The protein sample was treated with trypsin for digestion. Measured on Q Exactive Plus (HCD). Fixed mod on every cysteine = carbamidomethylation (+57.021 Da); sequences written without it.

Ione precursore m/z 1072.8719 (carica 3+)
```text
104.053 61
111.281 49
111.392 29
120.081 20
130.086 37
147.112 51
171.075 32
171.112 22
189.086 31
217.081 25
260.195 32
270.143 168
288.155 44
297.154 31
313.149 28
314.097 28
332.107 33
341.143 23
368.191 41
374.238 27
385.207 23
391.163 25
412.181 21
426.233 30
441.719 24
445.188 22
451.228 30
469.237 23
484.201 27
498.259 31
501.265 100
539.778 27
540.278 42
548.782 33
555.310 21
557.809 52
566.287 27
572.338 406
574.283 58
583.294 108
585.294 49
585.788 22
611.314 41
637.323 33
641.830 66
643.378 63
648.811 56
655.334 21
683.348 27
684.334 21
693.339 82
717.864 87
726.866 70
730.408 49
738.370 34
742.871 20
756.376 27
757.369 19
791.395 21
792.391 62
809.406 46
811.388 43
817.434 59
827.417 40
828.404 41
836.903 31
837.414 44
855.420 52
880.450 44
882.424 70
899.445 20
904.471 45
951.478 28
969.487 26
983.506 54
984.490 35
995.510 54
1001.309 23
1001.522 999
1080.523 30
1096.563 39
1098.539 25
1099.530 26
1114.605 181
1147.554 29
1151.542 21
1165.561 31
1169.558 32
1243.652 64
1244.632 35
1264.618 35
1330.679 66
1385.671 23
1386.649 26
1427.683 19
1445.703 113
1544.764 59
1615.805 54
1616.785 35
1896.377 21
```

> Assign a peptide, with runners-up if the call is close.
* STVPAGAATAAAEALTSMAVDSELPSSSAPTNLK - 99%

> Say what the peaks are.
y1 147.11, y2 260.20, y3 374.24, y5 572.34, y6 643.38, y7 730.41, y8 817.43, y9 904.47, y10 1001.52, y10^2+ 501.27, y11 1114.61, y11^2+ 557.81, y12 1243.65, y13 1330.68, y14 1445.70, y15 1544.76, y16 1615.81, b2 189.09, b3 288.16, b4 385.21, b8 655.33, b9 756.38, b10 827.42, b12 969.49, b13 1098.54, b14 1169.56, y1-NH3 130.09, y5-NH3 555.31, y10-H2O 983.51, y10-NH3 984.49, y14-H2O 1427.68, y23-NH3^2+ 1151.54, b2-H2O 171.08, b3-H2O 270.14, b7-H2O 566.29, b8-H2O 637.32, b9-H2O 738.37, b10-H2O 809.41, b11-H2O 880.45, b12-H2O 951.48, b13-H2O 1080.52, internal-AV 171.11, internal-SE 217.08, internal-PAGA 297.15, internal-PTN 313.15, internal-DSE-H2O 314.10, internal-DSE 332.11, internal-PAGAA 368.19, internal-TSMA 391.16, internal-PTNL 426.23, internal-DSEL 445.19, internal-PAGAAT 469.24, imm M 104.05

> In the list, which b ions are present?
b2, b3, b4, b8, b9, b10, b12, b13 and b14.

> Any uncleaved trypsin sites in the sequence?
No missed sites.